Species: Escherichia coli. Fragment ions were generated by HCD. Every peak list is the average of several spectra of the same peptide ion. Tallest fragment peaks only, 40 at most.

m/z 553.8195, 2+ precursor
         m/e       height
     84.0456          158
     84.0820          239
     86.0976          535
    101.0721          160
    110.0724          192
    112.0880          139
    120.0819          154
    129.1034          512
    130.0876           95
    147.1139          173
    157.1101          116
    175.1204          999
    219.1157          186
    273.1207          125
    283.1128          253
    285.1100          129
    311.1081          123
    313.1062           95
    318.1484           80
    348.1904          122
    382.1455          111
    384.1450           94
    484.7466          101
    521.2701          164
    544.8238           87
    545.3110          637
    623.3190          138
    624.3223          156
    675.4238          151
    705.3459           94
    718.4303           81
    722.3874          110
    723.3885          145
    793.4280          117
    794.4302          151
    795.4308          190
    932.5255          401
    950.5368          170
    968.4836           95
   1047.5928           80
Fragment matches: none made
Ranking: not identified